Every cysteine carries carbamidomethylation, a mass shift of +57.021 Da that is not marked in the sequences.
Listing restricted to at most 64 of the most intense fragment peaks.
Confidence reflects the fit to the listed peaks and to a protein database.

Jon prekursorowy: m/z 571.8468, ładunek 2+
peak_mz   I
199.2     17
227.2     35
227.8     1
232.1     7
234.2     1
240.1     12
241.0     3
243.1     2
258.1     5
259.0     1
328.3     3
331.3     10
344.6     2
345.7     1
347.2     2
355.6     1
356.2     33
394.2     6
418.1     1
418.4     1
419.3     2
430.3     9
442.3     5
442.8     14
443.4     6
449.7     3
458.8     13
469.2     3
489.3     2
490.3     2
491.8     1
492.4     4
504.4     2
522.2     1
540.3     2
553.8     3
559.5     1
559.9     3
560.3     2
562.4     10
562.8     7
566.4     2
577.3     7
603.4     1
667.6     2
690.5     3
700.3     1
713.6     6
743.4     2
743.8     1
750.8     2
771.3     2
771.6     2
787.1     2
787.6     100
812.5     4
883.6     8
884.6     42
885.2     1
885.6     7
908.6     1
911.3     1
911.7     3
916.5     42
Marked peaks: 199.2 a2 | 227.2 b2 | 232.1 y2 | 328.3 a3 | 331.3 y3 | 356.2 b3 | 430.3 y4 | 458.8 y8^2+ | 577.3 y5 | 690.5 y6 | 713.6 b6 | 787.6 y7 | 812.5 b7 | 883.6 a8 | 911.7 b8 | 916.5 y8
Shortlist:
1) LLEPLFVVGR | near certain
Modifications: none | Molecular formula: C55H91N13O13 | Theoretical neutral mass: 1141.6859 Da | Error: -6.0 ppm | Matched intensity: 62% | Bonds covered: 7 of 9 | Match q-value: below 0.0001 | Species: Prymnesium parvum | Neutral mass: 1141.679 Da | Residues the ladder does not order: G9-R10

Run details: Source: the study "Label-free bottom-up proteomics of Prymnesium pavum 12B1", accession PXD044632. Origin (species): Prymnesium parvum. Sample conditions: strain: 12B1; material: lyophilized cell pellet; extract: tryptic peptides (urea/SDS lysate). Digestion: trypsin. For these measurements the instrument was Orbitrap Fusion and fragmentation was done by CID. Low-resolution MS/MS; allow 0.5 m/z on fragment masses.